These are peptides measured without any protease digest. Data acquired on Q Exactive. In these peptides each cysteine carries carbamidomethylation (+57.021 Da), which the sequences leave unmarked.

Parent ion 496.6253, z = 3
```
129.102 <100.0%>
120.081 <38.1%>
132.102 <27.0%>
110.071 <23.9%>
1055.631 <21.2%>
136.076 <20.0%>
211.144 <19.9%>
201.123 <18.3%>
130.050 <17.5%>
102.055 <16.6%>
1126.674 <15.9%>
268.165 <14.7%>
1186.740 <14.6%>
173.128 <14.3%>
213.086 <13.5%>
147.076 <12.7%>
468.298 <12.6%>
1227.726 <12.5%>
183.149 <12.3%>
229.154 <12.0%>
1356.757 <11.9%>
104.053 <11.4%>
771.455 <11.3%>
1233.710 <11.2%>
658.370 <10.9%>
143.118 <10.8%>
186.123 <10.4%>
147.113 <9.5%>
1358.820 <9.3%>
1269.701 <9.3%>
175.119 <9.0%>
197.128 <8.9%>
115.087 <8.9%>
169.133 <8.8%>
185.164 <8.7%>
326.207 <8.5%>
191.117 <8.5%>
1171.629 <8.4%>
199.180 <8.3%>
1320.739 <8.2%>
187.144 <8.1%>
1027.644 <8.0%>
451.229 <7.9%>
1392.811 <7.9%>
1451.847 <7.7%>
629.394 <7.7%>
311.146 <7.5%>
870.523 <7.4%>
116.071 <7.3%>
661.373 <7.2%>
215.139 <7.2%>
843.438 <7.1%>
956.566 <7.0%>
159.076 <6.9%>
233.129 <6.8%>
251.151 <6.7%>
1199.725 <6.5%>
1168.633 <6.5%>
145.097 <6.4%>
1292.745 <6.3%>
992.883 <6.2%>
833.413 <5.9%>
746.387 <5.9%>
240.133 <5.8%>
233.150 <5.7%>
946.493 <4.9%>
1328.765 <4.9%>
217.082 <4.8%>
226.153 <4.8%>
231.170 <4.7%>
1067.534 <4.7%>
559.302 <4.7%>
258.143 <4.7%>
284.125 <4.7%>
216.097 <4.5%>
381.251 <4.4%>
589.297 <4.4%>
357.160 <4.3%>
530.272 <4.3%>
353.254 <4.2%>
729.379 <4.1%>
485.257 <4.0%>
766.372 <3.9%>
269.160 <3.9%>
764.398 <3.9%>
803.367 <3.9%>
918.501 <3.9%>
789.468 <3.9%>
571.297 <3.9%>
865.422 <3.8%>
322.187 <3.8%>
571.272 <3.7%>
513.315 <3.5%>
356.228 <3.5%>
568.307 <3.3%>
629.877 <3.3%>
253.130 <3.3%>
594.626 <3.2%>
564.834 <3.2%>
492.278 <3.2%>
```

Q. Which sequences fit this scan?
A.
#1 [Acetyl]-STAGKVIKCKAAVL (0.99)

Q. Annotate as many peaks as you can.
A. y_1 at 132.102, b_1 at 130.050, a_1 at 102.055, y_11 at 1186.740, b_2-H2O at 213.086, b_13 at 1356.757, y_13 at 1358.820, y_12^2 at 629.394, y_6 at 661.373, b_11-H2O at 1168.633, a_13 at 1328.765, y_2 at 231.170, b_3-H2O at 284.125, b_9-H2O^2 at 485.257, y_7 at 789.468, b_6-H2O at 568.307

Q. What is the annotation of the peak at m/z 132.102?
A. You are looking at y_1 at m/z 132.102, which corresponds to the last residue (L), charge 1+.

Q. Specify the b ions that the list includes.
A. b1 and b13.

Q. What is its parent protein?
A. Alcohol dehydrogenase 1 (Adh1, P00329), residues 2 to 15.